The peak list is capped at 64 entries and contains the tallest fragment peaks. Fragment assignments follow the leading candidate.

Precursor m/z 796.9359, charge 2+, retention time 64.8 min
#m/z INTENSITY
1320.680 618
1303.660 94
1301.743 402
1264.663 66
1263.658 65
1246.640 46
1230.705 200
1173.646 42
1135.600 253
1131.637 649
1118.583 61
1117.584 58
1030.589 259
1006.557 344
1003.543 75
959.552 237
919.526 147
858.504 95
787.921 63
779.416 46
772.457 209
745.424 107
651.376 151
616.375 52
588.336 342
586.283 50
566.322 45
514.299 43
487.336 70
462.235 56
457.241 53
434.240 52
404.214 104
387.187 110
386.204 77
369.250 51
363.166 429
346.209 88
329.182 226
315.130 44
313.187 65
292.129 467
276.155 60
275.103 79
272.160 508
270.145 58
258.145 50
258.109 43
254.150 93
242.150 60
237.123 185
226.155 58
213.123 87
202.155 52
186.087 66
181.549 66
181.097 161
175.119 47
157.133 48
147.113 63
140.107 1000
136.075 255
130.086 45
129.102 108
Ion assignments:
1131.637  y(9)
272.160  internal AVT
292.129  b(2)
363.166  b(3)
1301.743  y(11)
1030.589  y(8)
136.075  Imm-Y
959.552  y(7)
1230.705  y(10)
651.376  y(11)^2
129.102  y(1)-18
745.424  y(5)
858.504  y(6)
254.150  internal AVT-18
275.103  b(2)-17
487.336  y(3)
147.113  y(1)
462.235  b(4)
616.375  y(4)
434.240  a(4)
566.322  y(9)^2
130.086  y(1)-17
Best hit: YQAVTATLEEK(prop)RK [85%]
Modified residues: propionylation on K11 | Formula: C70H117N19O23 | Precursor mass error: +0.2 ppm | Bonds covered: 10 of 12 | Neutral mass: 1591.857 Da

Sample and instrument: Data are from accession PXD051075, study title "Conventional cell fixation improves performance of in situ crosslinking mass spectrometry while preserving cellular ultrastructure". The study's record names Escherichia coli and Homo sapiens. Recorded for this sample: strain: A549; material: cells; treatment: 4% formaldehyde fixation; dose: 1 mM labeling reagent; time: 30 min labeling; medium: Ham's F-12K with 10% FBS. Peptides were generated by digestion with trypsin. Fragmentation: HCD; instrument: Orbitrap Eclipse.